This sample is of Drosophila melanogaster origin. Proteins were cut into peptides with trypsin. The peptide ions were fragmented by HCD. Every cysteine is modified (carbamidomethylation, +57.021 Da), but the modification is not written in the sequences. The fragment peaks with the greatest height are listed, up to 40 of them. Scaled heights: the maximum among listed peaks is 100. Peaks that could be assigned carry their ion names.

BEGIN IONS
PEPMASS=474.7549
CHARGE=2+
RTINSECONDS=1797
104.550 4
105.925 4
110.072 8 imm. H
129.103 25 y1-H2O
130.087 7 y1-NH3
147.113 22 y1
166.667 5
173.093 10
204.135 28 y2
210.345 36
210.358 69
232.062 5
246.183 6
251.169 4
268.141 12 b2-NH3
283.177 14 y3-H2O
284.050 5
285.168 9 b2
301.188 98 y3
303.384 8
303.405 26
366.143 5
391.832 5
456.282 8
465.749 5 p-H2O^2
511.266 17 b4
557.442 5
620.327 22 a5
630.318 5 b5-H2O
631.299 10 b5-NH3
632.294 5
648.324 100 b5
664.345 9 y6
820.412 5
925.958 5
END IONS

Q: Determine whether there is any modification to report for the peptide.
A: None to report.

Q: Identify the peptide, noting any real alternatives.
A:
1. QRPEHPGK [0.99]

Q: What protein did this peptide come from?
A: ATP synthase subunit b, mitochondrial (ATPsynB, Q94516), residues 36 to 43.

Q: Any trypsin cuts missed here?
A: None.

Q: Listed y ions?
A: y1, y2, y3 and y6.

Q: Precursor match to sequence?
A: Referenced to the computed m/z of 474.7541, the error is +1.6 ppm.